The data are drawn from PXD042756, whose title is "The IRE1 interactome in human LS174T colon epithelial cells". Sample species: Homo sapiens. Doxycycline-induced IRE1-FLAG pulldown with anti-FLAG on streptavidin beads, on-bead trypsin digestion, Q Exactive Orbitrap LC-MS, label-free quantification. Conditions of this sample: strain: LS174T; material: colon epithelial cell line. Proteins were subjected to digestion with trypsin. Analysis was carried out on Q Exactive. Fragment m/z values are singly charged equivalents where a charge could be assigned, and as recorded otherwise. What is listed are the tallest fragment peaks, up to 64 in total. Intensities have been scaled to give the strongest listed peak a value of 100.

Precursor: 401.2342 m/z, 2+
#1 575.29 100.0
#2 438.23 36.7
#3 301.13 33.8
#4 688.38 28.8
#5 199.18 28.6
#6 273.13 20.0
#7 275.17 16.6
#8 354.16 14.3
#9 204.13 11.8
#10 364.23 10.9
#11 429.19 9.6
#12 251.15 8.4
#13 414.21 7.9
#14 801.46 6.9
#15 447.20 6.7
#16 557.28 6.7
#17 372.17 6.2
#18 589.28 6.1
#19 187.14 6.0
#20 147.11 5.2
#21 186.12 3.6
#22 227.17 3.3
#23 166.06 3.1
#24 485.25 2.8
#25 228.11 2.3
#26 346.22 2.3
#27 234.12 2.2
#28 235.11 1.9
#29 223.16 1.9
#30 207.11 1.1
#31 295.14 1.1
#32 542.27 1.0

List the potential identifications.
IIHYAGK
P(correct): 99%

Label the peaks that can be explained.
147.11 -> y1 | 186.12 -> y2-18 | 199.18 -> a2 | 204.13 -> y2 | 207.11 -> int YA-28 | 223.16 -> int IH-28 | 227.17 -> b2 | 235.11 -> int YA | 251.15 -> int IH | 273.13 -> int HY-28 | 275.17 -> y3 | 301.13 -> int HY | 346.22 -> b3-18 | 364.23 -> b3 | 372.17 -> int HYA | 414.21 -> int IHY | 429.19 -> int HYAG | 438.23 -> y4 | 485.25 -> int IHYA | 575.29 -> y5 | 688.38 -> y6 | 801.46 -> precursor

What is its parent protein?
Myosin-10 (MYH10, P35580), residues 577 to 583; the same sequence is also encoded elsewhere (other genes: 2).